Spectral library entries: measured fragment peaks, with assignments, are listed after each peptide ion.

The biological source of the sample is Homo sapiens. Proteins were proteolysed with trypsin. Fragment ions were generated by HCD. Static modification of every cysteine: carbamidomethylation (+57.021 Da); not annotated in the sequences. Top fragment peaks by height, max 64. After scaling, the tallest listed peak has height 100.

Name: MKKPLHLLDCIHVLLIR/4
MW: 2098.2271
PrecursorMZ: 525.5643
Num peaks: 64
102.0555 5
104.0534 28 imm. M
110.0718 45 imm. H
119.0493 7
120.0811 46
129.1026 100
130.0654 5
136.0760 23
143.1180 6
147.1129 7
159.0920 18
171.1131 5
175.1192 18 y1
185.1651 11
199.1810 5
201.1236 42 int LD-CO
219.1141 7
229.1184 15 int LD
251.1512 11 int LH
260.1432 6 b2
288.2033 12 y2
354.2198 10
368.2205 5 b6++
375.7544 5 y6++
401.2870 5 y3
424.7592 4 b7++
486.9405 5
487.2713 11
490.0170 6
493.0545 7
496.2738 14 b12+++
499.2801 5
501.6279 6
512.3103 6 y8++
514.3714 33 y4
521.5620 6
529.2961 5 b13+++
536.3184 5
569.8225 13 y9++
571.3394 23 y14+++
571.6754 35 y14+++ 13C
586.3381 5
600.3138 6
603.8525 5
610.3081 6
613.4379 25 y5
614.0394 43 y15+++
618.8334 5 b10++
623.3465 5
626.3669 15 y10++
626.8643 21 y10++ 13C
637.3199 5
656.7388 6 y16+++
657.0671 16
657.7307 10
669.3560 5
682.9122 21 y11++
683.4053 7
695.3563 17
719.4413 5
744.4058 6
744.9175 6
750.5000 17 y6
856.4980 12
Reliability: 0.99